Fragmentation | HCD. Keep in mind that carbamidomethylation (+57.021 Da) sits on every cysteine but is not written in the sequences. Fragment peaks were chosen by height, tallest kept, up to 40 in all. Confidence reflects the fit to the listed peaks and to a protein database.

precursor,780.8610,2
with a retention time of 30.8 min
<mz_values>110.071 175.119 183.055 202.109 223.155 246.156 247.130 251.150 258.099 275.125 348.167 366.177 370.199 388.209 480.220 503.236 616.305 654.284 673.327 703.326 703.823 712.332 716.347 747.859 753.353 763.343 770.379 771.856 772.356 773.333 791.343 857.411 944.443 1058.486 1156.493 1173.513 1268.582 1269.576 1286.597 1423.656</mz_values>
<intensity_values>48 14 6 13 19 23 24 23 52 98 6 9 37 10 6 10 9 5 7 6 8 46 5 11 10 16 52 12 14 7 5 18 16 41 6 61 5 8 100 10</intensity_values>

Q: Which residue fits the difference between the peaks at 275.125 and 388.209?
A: gap=113.084; residue=leucine or isoleucine (L/I); residue mass=113.084

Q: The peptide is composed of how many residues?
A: A total of 15 residues.

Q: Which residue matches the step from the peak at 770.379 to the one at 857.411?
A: Gap 87.032: serine (S), residue mass 87.032.

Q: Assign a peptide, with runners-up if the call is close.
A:
1. HHLDNSSPGPGSEAR (99%)

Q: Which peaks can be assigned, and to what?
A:
imm H	110.071
y1	175.119
internal HL-CO	223.155
y2	246.156
a2	247.130
internal HL	251.150
b2	275.125
internal HLD	366.177
b3-H2O	370.199
b3	388.209
internal HLDN	480.220
b4	503.236
y6	616.305
y7	673.327
y14-H2O++	703.326
y14-NH3++	703.823
y14++	712.332
y8-NH3	753.353
a7	763.343
y8	770.379
precursor-H2O++	771.856
precursor-H2O++ iso1	772.356
b7-H2O	773.333
b7	791.343
y9	857.411
y10	944.443
y11	1058.486
y12-NH3	1156.493
y12	1173.513
y13-H2O	1268.582
y13-NH3	1269.576
y13	1286.597
y14	1423.656

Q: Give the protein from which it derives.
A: Ataxin-2-like protein (ATXN2L, Q8WWM7), residues 385 to 399.

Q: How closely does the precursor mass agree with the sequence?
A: Expected m/z 780.8611; deviation -0.1 ppm.